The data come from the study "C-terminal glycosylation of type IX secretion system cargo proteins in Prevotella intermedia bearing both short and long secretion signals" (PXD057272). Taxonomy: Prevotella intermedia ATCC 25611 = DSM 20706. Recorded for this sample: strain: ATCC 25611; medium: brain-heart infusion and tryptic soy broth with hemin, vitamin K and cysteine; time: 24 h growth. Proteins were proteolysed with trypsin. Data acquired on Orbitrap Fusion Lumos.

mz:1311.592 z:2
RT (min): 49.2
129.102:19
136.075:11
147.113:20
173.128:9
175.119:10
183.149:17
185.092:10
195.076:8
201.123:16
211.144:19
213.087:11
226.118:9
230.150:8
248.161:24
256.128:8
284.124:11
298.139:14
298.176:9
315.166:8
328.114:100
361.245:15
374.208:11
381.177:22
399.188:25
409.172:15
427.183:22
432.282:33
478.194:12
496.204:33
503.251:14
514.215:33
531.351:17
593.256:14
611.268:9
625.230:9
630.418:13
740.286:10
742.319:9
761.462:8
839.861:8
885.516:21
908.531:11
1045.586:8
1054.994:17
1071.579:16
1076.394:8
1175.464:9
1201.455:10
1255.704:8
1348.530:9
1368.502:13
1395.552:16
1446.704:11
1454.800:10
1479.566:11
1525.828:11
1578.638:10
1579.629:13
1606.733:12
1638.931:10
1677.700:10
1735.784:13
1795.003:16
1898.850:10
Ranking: {"[Delta:H(2)C(2)]-EGDVSPLYEC[Carbamidomethyl]GDNDHFMVVALTK": "90%"}
PTMs: an acetaldehyde adduct on the N-terminus and carbamidomethylation on C10 | Matched intensity: 64% | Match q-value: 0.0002 | Measured neutral mass: 2621.169 Da | Residues the ladder does not order: E1-G2, G11-D12, N13-D14
Fragment ions: 129.10 [y1-H2O], 136.08 [immonium Y], 147.11 [y1], 183.15 [int. PL-CO], 185.09 [a2], 195.08 [b2-H2O], 211.14 [int. PL], 213.09 [b2], 230.15 [y2-H2O], 248.16 [y2], 298.18 [int. SPL], 328.11 [b3], 361.25 [y3], 374.21 [int. PLY], 399.19 [a4], 409.17 [b4-H2O], 427.18 [b4], 432.28 [y4], 496.20 [b5-H2O], 503.25 [int. PLYE], 514.22 [b5], 531.35 [y5], 593.26 [b6-H2O], 611.27 [b6], 630.42 [y6], 761.46 [y7], 908.53 [y8], 1045.59 [y9], 1054.99 [y18^2], 1348.53 [b12], 1446.70 [y13], 1606.73 [y14], 1735.78 [y15], 1898.85 [y16]